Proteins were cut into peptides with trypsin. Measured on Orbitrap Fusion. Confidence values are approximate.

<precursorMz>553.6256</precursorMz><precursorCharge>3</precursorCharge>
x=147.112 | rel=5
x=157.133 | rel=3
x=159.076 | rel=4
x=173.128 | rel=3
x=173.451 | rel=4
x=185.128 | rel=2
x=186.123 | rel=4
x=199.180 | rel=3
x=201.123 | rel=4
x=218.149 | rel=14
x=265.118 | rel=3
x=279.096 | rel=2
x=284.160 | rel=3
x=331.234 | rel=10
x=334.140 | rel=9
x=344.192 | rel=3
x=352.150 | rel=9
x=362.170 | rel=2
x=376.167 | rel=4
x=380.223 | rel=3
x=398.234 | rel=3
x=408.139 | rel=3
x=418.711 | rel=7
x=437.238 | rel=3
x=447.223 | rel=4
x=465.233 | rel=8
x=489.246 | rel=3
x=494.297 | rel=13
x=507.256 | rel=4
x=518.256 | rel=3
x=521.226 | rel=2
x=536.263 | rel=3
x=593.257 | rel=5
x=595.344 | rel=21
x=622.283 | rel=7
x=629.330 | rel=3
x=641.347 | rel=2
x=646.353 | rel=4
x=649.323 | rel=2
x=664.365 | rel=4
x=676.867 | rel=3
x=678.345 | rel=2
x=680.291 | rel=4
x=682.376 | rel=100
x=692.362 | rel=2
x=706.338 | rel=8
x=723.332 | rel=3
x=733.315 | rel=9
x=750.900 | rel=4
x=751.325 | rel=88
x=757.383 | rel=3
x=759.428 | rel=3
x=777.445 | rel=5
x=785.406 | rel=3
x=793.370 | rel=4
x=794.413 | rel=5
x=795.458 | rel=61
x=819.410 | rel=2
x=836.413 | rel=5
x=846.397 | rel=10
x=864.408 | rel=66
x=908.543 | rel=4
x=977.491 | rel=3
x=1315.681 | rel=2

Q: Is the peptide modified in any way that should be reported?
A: The answer is no.

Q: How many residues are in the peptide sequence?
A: The peptide has 15 residues.

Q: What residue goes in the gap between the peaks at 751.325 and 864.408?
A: Observed difference: 113.083. Matching residue: leucine or isoleucine (L/I). Residue mass: 113.084.

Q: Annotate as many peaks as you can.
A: 147.112 [y1 +K], 218.149 [y2 +A], 331.234 [y3 +I], 494.297 [y4 +Y], 595.344 [y5 +T], 682.376 [y6 +S], 795.458 [y7 +L], 398.234 [y7(2+)], 908.543 [y8 +I], 1315.681 [y11 +YDE], 750.900 [y13(2+) +GK], 794.413 [y14(2+) +S], 159.076 [b2 +AS], 344.192 [b4 +GK], 507.256 [b5 +Y], 622.283 [b6 +D], 751.325 [b7 +E], 376.167 [b7(2+)], 864.408 [b8 +I], 977.491 [b9 +L], 489.246 [b9(2+)], 201.123 [y2-NH3], 664.365 [y6-H2O], 777.445 [y7-H2O], 785.406 [y14-H2O(2+)], 733.315 [b7-H2O], 846.397 [b8-H2O], 723.332 [a7], 836.413 [a8], 157.133 [int(IA-CO)], 185.128 [int(IA)], 186.123 [int(GK)], 265.118 [int(TY)], 279.096 [int(YD)], 334.140 [int(STY-H2O)], 352.150 [int(STY)], 408.139 [int(YDE)], 465.233 [int(LSTY)], 521.226 [int(YDEI)]

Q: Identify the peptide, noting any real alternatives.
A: ASGKYDEILSTYIAK
Estimated confidence: 0.99

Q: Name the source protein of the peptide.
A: Transporter substrate-binding domain-containing protein (WMQ36_16175, A0ABV1D9S9, Enterocloster hominis), residues 267 to 281.

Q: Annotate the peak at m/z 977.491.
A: The ion b9 gives the peak at m/z 977.491; it corresponds to the first 9 residues (ASGKYDEIL), charge 1+.

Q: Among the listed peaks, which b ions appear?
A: b2, b4, b5, b6, b7, b8 and b9.